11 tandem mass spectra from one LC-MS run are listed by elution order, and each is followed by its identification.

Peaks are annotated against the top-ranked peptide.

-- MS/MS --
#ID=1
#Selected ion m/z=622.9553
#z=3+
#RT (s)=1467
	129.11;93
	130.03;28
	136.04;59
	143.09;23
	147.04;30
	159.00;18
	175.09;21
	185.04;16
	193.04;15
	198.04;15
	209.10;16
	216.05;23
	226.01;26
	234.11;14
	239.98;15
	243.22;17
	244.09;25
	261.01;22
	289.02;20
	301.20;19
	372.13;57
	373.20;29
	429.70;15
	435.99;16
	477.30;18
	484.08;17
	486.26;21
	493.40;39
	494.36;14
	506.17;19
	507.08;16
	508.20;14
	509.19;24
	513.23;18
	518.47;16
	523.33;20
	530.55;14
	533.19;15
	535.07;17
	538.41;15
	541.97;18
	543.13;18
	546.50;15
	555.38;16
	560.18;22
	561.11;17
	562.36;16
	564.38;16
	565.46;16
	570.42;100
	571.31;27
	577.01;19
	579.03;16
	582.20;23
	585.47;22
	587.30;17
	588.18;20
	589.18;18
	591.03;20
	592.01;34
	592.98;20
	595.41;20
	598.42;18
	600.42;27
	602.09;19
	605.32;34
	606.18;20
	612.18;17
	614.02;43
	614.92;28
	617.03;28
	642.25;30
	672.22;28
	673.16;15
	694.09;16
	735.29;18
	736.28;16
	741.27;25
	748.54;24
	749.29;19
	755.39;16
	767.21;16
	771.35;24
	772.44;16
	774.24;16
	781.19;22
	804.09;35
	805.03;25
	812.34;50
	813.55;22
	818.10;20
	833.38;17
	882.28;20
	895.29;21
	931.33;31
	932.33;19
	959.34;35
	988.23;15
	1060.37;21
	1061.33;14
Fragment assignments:
m/z 147.04: y1
m/z 372.13: y3
m/z 509.19: y4
m/z 672.22: y5
m/z 771.35: y6
m/z 931.33: y7
m/z 1060.37: y8
m/z 612.18: y9(2+)
m/z 486.26: b4
m/z 598.42: b10(2+)
m/z 129.11: y1-H2O
m/z 617.03: prec-H2O(3+)
m/z 136.04: imm(Y)
m/z 673.16: y5+i
m/z 932.33: y7+i
m/z 1061.33: y8+i
What it could be:
- NKQDGTYEC[+57.0215]VYHPQK, probability 99%

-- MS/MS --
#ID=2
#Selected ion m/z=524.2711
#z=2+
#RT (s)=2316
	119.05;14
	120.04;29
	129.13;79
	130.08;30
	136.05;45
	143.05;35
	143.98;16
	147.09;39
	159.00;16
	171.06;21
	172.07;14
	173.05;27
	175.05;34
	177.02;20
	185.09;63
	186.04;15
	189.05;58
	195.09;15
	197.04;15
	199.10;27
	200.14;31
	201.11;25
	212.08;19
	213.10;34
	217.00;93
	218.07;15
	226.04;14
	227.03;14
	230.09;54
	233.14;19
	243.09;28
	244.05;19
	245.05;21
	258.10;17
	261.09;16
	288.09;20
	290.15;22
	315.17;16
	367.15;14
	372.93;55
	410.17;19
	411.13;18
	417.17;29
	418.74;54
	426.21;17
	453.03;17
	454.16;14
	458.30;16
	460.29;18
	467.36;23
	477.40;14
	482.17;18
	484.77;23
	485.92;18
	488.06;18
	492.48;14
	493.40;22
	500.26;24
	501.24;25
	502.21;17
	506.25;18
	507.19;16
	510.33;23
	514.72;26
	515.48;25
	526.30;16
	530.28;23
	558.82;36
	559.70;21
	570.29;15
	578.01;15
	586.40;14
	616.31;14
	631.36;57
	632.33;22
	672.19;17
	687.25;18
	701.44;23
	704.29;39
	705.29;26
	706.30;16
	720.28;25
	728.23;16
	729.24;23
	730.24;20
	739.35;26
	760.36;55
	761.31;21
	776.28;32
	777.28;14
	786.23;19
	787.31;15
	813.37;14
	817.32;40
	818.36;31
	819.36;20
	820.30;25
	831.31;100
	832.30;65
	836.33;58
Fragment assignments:
m/z 175.05: y1
m/z 417.17: y3
m/z 530.28: y4
m/z 631.36: y5
m/z 760.36: y6
m/z 831.31: y7
m/z 217.00: b2
m/z 288.09: b3
m/z 813.37: y7-H2O
m/z 199.10: b2-H2O
m/z 189.05: a2
m/z 632.33: y5+i
m/z 761.31: y6+i
m/z 832.30: y7+i
What it could be:
- SEAETILER, probability 99%

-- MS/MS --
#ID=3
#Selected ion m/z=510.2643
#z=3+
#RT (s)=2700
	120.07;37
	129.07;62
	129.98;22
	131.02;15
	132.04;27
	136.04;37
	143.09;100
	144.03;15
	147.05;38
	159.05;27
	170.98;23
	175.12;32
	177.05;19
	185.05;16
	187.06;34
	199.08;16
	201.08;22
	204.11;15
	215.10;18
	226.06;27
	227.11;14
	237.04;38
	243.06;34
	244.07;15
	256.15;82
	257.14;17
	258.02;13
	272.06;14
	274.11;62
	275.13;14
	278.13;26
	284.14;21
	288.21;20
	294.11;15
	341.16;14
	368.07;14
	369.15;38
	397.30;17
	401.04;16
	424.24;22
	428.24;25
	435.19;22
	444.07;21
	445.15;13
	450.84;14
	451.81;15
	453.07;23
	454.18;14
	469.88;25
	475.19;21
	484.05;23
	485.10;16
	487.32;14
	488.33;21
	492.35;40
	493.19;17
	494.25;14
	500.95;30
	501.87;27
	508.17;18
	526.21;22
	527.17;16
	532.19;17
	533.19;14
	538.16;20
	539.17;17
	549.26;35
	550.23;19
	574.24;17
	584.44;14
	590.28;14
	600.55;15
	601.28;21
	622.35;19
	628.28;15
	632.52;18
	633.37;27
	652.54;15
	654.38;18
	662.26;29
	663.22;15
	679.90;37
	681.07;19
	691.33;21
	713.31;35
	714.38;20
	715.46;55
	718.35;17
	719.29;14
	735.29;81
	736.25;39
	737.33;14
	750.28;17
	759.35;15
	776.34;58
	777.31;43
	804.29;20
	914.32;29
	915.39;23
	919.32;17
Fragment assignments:
m/z 175.12: y1
m/z 274.11: y2
m/z 526.21: y4
m/z 654.38: y5
m/z 450.84: y7(2+)
m/z 622.35: y10(2+)
m/z 679.90: y11(2+)
m/z 715.46: y12(2+)
m/z 170.98: b2
m/z 401.04: b4
m/z 776.34: b7
m/z 628.28: b11(2+)
m/z 256.15: y2-H2O
m/z 143.09: a2
m/z 508.17: y8(2+) or y4-H2O
m/z 120.07: imm(F)
What it could be:
- VADDLDFVKHDVR, probability 99%

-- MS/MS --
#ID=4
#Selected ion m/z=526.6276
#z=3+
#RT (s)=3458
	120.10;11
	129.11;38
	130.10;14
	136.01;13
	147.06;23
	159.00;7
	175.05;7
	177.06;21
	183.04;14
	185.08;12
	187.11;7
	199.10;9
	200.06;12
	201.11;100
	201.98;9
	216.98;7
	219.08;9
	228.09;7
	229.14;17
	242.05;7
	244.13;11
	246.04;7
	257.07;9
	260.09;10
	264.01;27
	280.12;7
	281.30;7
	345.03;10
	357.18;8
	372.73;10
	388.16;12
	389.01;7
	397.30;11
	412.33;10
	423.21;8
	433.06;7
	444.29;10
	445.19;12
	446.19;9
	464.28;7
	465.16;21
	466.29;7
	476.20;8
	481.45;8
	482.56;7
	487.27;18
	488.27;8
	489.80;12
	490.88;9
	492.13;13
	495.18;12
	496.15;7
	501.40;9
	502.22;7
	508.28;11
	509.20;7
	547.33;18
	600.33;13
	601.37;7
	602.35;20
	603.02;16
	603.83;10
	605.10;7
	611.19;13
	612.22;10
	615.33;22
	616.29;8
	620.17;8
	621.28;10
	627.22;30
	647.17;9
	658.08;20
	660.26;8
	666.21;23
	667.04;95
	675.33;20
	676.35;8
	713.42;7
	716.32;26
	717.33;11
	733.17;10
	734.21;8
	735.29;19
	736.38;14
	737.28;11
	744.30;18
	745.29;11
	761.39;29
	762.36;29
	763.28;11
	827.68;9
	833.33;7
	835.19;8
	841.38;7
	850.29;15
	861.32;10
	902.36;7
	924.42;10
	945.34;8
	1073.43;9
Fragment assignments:
m/z 147.06: y1
m/z 260.09: y2
m/z 388.16: y4
m/z 487.27: y5
m/z 713.42: y7
m/z 841.38: y8
m/z 547.33: y10(2+)
m/z 675.33: y12(2+)
m/z 229.14: b2
m/z 433.06: b7(2+)
m/z 716.32: b13(2+)
m/z 129.11: y1-H2O
m/z 201.11: a2
m/z 489.80: b8(2+) or y9(2+)
m/z 600.33: y6 or b5
m/z 488.27: y5+i
What it could be:
- DLQQDHQLIVGAIK, probability 99%

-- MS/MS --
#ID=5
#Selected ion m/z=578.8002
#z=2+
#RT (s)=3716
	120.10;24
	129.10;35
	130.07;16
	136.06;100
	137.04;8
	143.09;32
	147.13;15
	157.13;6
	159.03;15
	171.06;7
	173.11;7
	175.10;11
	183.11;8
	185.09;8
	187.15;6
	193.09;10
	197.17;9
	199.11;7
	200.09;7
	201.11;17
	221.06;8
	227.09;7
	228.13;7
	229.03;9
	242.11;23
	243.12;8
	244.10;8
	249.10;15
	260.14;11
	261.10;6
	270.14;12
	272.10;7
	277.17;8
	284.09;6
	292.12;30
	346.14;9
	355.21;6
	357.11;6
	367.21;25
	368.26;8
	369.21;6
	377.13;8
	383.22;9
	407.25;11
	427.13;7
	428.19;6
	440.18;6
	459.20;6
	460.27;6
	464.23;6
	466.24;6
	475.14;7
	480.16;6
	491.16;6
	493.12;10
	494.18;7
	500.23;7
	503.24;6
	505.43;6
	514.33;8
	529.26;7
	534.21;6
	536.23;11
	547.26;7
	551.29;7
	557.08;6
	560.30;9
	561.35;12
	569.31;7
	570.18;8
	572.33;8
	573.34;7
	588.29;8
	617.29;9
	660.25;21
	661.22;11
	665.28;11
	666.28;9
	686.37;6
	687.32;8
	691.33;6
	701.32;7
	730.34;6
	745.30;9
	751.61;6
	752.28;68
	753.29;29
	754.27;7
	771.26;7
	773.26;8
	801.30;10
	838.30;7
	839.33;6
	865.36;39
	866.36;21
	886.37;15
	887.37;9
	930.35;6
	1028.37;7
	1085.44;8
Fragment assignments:
m/z 147.13: y1
m/z 260.14: y2
m/z 407.25: y3
m/z 536.23: y4
m/z 665.28: y5
m/z 752.28: y6
m/z 865.36: y7
m/z 1085.44: y9
m/z 292.12: b3
m/z 242.11: y2-H2O
m/z 377.13: a4
m/z 464.23: a5
m/z 129.10: b2 or y1-H2O
m/z 120.10: imm(F)
m/z 136.06: imm(Y)
m/z 753.29: y6+i
m/z 866.36: y7+i
What it could be:
- AGYLSEEFLK, probability 99%

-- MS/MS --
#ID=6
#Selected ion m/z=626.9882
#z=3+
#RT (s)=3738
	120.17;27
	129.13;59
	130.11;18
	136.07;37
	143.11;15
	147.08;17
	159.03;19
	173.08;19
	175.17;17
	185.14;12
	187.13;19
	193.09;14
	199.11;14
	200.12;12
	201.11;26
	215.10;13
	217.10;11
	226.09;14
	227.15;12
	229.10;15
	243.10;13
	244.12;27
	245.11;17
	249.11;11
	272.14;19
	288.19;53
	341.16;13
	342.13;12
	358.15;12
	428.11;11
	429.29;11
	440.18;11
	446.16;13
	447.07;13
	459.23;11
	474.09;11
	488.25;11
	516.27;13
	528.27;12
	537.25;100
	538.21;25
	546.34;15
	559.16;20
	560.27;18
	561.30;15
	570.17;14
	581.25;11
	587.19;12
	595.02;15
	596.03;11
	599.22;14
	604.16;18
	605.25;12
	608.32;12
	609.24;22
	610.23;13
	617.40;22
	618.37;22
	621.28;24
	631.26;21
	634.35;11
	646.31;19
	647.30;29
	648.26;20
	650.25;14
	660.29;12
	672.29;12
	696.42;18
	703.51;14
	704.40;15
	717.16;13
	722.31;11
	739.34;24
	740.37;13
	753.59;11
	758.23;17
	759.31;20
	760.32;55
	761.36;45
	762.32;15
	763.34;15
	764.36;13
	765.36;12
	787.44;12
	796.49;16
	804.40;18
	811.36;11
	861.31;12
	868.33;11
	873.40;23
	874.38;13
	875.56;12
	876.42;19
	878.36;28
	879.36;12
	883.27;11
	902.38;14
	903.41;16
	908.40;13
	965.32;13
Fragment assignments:
m/z 175.17: y1
m/z 288.19: y2
m/z 516.27: y4
m/z 631.26: y5
m/z 760.32: y6
m/z 873.40: y7
m/z 243.10: b2
m/z 358.15: b3
m/z 634.35: b5
m/z 878.36: b7
m/z 796.49: b13(2+)
m/z 226.09: b2-NH3
m/z 215.10: a2
m/z 136.07: imm(Y)
m/z 874.38: y7+i
m/z 879.36: b7+i
What it could be:
- KNDYLEDKIEDLDLR, probability 99%

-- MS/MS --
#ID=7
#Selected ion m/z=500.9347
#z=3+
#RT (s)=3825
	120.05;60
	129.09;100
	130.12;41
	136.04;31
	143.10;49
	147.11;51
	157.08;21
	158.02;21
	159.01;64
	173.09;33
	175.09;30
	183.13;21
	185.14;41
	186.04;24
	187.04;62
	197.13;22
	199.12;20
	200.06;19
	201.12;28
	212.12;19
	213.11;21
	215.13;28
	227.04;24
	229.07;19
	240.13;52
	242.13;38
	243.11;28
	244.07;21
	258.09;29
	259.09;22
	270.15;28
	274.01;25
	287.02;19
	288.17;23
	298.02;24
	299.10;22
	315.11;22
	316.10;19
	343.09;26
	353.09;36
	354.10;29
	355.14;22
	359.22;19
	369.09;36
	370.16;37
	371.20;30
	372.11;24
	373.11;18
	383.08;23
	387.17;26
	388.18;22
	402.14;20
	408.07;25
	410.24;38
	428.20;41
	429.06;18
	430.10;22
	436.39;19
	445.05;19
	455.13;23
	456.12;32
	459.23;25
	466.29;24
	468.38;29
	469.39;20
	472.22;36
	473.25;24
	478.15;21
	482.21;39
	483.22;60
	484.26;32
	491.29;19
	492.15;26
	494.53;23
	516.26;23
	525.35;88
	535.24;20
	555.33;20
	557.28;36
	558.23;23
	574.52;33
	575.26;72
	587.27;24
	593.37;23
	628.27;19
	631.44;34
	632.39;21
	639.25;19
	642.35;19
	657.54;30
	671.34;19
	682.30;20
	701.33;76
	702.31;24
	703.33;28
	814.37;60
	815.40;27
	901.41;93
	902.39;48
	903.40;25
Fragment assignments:
m/z 147.11: y1
m/z 535.24: y4
m/z 525.35: y8(2+)
m/z 575.26: y9(2+)
m/z 631.44: y10(2+)
m/z 240.13: b2
m/z 353.09: b3
m/z 129.09: y1-H2O
m/z 410.24: y6(2+) or b7(2+)
m/z 682.30: b6 or y5
m/z 120.05: imm(F)
What it could be:
- [-17.0265]-QQLVDDHFLFKK, probability 90%

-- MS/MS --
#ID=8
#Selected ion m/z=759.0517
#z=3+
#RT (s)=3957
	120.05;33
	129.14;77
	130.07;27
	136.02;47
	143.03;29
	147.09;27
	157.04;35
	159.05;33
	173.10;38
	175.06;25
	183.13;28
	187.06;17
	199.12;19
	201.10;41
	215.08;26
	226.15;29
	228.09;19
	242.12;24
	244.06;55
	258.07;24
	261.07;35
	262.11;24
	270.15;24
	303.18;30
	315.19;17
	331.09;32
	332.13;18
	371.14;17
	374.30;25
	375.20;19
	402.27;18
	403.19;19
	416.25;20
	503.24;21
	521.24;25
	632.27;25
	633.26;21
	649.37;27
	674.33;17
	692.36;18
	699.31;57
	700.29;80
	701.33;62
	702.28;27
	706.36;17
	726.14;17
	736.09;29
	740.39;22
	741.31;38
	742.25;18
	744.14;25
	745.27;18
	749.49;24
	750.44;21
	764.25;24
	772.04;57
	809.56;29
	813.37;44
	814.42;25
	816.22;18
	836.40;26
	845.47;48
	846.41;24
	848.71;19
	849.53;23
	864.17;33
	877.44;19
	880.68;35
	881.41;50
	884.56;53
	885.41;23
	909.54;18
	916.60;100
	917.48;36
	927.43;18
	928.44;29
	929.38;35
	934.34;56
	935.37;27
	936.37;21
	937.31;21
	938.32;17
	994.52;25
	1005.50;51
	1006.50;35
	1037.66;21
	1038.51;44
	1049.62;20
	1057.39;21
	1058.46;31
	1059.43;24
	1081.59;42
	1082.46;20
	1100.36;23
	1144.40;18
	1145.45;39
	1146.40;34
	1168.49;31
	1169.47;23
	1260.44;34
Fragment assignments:
m/z 147.09: y1
m/z 261.07: y2
m/z 374.30: y3
m/z 521.24: y4
m/z 764.25: y6
m/z 877.44: y7
m/z 934.34: y8
m/z 1005.50: y9
m/z 1168.49: y10
m/z 772.04: y14(2+)
m/z 845.47: y15(2+)
m/z 881.41: y16(2+)
m/z 916.60: y17(2+)
m/z 994.52: y19(2+)
m/z 1081.59: y21(2+)
m/z 201.10: b2
m/z 700.29: b15(2+)
m/z 632.27: y5-NH3
m/z 183.13: b2-H2O
m/z 270.15: b3-H2O
m/z 173.10: a2
m/z 503.24: y4-H2O or y9(2+)
m/z 649.37: y5 or y11(2+)
m/z 120.05: imm(F)
m/z 136.02: imm(Y)
m/z 935.37: y8+i
m/z 1006.50: y9+i
m/z 1169.47: y10+i
What it could be:
- ISSGVAAM[+15.9949]GTSEYAGLDKFLNK, probability 99%

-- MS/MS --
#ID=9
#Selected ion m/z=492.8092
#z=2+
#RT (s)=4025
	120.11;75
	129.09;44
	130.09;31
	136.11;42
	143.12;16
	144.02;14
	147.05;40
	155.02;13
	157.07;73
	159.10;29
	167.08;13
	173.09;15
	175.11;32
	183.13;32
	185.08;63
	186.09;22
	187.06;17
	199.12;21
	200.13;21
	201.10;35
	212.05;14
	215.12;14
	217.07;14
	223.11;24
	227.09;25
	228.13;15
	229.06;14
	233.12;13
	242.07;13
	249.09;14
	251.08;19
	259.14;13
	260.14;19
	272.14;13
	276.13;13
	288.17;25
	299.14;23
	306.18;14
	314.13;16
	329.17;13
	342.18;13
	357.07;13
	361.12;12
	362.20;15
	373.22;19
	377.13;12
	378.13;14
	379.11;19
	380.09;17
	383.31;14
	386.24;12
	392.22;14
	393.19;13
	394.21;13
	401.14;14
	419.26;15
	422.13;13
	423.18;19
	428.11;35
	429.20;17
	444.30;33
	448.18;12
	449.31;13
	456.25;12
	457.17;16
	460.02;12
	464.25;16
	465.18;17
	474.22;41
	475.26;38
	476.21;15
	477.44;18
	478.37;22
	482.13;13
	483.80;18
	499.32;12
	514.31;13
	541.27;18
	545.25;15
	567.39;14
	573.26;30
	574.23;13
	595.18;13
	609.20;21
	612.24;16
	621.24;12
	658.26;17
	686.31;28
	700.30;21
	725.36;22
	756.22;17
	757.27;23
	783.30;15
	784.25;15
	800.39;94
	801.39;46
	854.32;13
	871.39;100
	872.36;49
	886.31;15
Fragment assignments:
m/z 147.05: y1
m/z 260.14: y2
m/z 373.22: y3
m/z 444.30: y4
m/z 573.26: y5
m/z 686.31: y6
m/z 800.39: y7
m/z 871.39: y8
m/z 185.08: b2
m/z 299.14: b3
m/z 541.27: b5
m/z 612.24: b6
m/z 725.36: b7
m/z 129.09: y1-H2O
m/z 167.08: b2-H2O
m/z 394.21: b4-H2O
m/z 157.07: a2
m/z 483.80: prec-H2O(2+)
m/z 574.23: y5+i
m/z 801.39: y7+i
m/z 872.36: y8+i
What it could be:
- IANLEALLK, probability 99%

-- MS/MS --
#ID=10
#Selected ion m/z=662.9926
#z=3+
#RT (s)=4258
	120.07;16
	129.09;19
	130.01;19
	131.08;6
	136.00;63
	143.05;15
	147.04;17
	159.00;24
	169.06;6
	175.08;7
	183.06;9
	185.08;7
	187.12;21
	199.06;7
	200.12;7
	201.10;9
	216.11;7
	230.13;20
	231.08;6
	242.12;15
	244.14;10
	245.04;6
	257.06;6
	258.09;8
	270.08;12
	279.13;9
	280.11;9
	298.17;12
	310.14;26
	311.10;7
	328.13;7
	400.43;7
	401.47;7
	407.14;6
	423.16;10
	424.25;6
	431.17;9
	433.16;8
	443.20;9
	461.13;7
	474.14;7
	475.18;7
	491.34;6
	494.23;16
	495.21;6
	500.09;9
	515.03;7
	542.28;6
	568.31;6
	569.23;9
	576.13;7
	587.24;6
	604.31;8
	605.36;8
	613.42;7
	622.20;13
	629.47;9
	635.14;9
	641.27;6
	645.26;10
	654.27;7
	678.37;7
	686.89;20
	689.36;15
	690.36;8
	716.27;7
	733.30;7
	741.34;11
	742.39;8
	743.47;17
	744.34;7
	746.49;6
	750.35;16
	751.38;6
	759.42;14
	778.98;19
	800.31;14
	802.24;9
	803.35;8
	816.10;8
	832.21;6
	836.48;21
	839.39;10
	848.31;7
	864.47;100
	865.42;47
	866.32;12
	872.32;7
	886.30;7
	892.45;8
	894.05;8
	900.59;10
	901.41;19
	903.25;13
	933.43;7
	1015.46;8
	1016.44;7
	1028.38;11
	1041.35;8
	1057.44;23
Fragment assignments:
m/z 175.08: y1
m/z 716.27: y6
m/z 901.41: y8
m/z 1015.46: y9
m/z 629.47: y11(2+)
m/z 686.89: y12(2+)
m/z 743.47: y13(2+)
m/z 778.98: y14(2+)
m/z 836.48: y15(2+)
m/z 187.12: b2
m/z 431.17: b4
m/z 169.06: b2-H2O
m/z 298.17: b3-H2O
What it could be:
- DAEDAIDELNGKELLGER, probability 99%

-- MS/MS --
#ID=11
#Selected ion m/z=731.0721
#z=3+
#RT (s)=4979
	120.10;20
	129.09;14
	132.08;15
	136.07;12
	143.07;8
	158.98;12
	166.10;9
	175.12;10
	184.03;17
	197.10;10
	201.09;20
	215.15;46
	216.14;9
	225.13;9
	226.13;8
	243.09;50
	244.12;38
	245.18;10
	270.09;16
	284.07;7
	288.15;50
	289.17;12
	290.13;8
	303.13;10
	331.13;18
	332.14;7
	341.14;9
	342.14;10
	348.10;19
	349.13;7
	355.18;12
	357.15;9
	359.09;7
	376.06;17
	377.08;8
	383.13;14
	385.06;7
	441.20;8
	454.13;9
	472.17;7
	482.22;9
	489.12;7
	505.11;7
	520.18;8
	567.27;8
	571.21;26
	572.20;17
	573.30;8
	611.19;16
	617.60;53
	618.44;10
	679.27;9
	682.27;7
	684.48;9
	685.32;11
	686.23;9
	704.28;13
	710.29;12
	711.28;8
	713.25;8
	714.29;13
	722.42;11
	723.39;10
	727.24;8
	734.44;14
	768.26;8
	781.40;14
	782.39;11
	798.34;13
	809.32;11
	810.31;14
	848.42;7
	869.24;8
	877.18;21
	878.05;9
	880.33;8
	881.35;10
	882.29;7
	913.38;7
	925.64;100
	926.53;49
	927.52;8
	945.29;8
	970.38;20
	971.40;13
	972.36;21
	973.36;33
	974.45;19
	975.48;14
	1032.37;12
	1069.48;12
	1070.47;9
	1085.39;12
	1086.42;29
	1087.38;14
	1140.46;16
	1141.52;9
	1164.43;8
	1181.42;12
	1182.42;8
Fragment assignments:
m/z 175.12: y1
m/z 288.15: y2
m/z 571.21: y5
m/z 798.34: y7
m/z 913.38: y8
m/z 970.38: y9
m/z 1069.48: y10
m/z 1140.46: y11
m/z 685.32: y13(2+)
m/z 734.44: y14(2+)
m/z 848.42: y16(2+)
m/z 877.18: y17(2+)
m/z 925.64: y18(2+)
m/z 617.60: y18(3+)
m/z 243.09: b2
m/z 342.14: b3
m/z 611.19: b6
m/z 270.09: y2-H2O
m/z 385.06: y3-H2O
m/z 781.40: y7-NH3
m/z 215.15: a2
m/z 971.40: y9+i
m/z 1070.47: y10+i
m/z 1141.52: y11+i
What it could be:
- ELVPGDIVEVAVGDKVPADIR, probability 99%

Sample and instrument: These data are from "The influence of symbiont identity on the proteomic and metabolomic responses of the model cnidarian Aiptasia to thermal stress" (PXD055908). Sample: Exaiptasia diaphana. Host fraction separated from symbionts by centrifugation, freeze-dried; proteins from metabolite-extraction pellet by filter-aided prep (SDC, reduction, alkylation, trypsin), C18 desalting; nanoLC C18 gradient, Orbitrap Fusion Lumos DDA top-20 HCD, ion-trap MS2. Sample details: material: host tissue fraction (symbionts removed). enzyme=trypsin. Peptides were fragmented with HCD and the spectra were recorded on Orbitrap Fusion Lumos. Fragment tolerance: 0.5 m/z.